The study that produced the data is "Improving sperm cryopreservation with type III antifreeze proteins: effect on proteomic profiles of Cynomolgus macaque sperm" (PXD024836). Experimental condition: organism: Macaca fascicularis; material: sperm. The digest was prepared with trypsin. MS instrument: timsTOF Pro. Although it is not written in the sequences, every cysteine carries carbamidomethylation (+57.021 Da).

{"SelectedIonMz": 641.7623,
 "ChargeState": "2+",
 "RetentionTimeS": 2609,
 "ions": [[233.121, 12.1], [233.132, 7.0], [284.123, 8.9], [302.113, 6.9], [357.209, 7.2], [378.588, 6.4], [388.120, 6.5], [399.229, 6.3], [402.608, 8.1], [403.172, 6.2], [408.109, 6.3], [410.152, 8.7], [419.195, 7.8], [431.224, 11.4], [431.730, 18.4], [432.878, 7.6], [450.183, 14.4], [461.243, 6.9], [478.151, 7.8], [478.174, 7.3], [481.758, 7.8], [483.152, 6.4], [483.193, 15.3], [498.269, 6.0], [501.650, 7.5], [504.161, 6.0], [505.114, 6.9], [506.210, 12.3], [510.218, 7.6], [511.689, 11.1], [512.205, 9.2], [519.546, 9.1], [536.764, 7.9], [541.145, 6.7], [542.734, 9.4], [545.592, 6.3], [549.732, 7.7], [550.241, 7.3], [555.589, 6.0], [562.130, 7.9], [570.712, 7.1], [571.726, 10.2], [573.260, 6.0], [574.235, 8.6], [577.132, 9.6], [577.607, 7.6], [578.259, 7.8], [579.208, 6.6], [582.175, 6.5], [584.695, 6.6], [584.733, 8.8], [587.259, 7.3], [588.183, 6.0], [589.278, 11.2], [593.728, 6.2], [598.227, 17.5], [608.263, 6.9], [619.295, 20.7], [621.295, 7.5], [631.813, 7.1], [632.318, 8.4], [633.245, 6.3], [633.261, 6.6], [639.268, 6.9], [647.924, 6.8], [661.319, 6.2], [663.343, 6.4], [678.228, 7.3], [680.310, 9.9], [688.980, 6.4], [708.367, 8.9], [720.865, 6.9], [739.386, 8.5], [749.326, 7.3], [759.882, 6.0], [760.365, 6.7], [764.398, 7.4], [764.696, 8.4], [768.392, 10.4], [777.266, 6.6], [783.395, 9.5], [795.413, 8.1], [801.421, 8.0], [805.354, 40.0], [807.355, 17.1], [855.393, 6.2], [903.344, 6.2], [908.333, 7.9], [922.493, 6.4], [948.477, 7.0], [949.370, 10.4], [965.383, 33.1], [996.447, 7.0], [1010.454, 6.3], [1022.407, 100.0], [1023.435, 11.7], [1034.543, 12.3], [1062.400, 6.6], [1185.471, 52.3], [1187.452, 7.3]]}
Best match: PYGCGEQNMAR [99%]
PTMs: only the fixed ones | Chemical formula: C51H79N17O18S2 | Mass error: -10.1 ppm | Explained intensity: 28% | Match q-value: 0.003 | Cleavage: one end was not made by the enzyme | Residues whose order the peaks leave open: G5-E6, Q7-R11
Explained peaks:
m/z 233.13: a2
m/z 478.17: b4
m/z 483.19: y8 2+
m/z 584.73: y10-NH3 2+
m/z 619.30: y5
m/z 633.26: precursor-NH3 2+
m/z 805.35: y7
m/z 965.38: y8
m/z 1022.41: y9
m/z 1185.47: y10